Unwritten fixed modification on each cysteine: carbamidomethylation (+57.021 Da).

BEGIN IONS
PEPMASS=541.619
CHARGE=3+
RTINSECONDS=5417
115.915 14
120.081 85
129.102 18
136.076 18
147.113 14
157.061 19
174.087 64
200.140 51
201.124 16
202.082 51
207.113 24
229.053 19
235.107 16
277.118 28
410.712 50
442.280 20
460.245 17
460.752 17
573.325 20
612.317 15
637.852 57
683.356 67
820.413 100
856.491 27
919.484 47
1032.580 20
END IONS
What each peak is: 612.32 [y5], 683.36 [y6 +A], 820.41 [y7 +H], 410.71 [y7 2+], 919.48 [y8 +V], 460.25 [y8 2+], 1032.58 [y9 +L], 573.33 [y10 2+ +L], 637.85 [y11 2+ +E], 202.08 [b2 +NS], 174.09 [a2], 207.11 [int SF-CO], 235.11 [int SF], 277.12 [int FE], 120.08 [immonium F]
Candidates: {"NSFELLVHAQTHAR": "99%"}
Formula: C71H111N23O21; Share of listed intensity explained: 74%; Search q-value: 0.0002; Observed mass: 1621.835 Da

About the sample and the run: The biological material was derived from Caenorhabditis elegans. The sample: material: whole animals, neuronal proteins labelled by TurboID; genotype: pkc-1(nj3) loss of function; pan-neuronal TurboID; time: young adult; extract: streptavidin-enriched proteins, total peptides. The proteins were cleaved with trypsin. Acquired on Q Exactive HF with HCD.